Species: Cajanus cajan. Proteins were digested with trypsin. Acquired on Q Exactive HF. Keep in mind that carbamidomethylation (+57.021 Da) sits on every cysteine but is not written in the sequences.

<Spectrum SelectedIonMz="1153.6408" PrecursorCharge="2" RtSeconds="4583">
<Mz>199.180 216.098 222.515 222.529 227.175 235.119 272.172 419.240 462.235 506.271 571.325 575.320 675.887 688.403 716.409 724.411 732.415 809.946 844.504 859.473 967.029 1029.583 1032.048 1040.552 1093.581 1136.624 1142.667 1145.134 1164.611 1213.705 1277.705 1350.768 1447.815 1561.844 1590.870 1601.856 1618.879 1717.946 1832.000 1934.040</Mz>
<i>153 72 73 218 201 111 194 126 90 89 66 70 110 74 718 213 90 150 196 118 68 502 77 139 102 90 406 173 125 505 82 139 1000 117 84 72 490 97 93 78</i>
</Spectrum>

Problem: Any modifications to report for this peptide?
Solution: No reportable modification.

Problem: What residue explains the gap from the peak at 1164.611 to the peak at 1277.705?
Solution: The spacing of 113.094 matches leucine or isoleucine (L/I), whose residue mass is 113.084.

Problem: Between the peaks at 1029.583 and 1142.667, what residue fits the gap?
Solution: The difference is 113.084, which corresponds to leucine or isoleucine (L/I), residue mass 113.084.

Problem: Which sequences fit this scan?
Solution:
1. IIFTNVGNPHALGQKPLSFPR 0.99

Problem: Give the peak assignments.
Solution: 199.180 a2; 216.098 int(TN); 227.175 b2; 235.119 int(PH); 272.172 y2; 419.240 y3; 462.235 int(FTNV); 506.271 y4; 571.325 b5-H2O; 675.887 y12^2; 688.403 b6; 716.409 y6; 724.411 y13^2; 809.946 y15^2; 844.504 y7; 859.473 b8; 967.029 y18^2; 1029.583 y9; 1032.048 y19-NH3^2; 1040.552 y19^2; 1093.581 b10; 1136.624 a11; 1142.667 y10; 1145.134 prec-NH3^2; 1164.611 b11; 1213.705 y11; 1277.705 b12; 1350.768 y12; 1447.815 y13; 1561.844 y14; 1590.870 b15; 1601.856 y15-NH3; 1618.879 y15; 1717.946 y16; 1832.000 y17